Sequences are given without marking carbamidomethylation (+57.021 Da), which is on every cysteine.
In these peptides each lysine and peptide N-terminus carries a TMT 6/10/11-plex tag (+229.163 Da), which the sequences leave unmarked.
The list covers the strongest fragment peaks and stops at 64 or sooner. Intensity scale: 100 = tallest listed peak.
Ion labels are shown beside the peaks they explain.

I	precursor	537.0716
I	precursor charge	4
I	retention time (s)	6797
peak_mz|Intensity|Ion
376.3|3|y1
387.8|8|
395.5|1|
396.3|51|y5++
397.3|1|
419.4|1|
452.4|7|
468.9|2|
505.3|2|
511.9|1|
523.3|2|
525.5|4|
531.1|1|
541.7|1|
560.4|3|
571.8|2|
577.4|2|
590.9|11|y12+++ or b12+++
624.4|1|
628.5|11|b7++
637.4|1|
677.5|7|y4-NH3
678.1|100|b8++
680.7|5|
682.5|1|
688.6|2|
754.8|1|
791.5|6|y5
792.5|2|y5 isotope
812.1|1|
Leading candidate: M[+15.9949]KPVPDLVPGNFK
Posterior probability: 99%
Not ruled out: none
PTMs: oxidation on M1; Chemical formula: C91[13C]12H168N19[15N]3O24S; Calculated monoisotopic mass: 2144.2636 Da; Intensity explained: 79%; Bonds covered: 3 of 12; Species: Homo sapiens; Precursor neutral mass: 2144.257 Da; Order not fixed by the main ion series: M1-L7, P9-F12

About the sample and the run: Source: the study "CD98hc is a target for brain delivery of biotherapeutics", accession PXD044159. Species sampled: Homo sapiens. The proteins were cleaved with trypsin. Instrument: Orbitrap Fusion; fragmentation: CID. Fragment masses are of low resolution, good to about 0.5 m/z.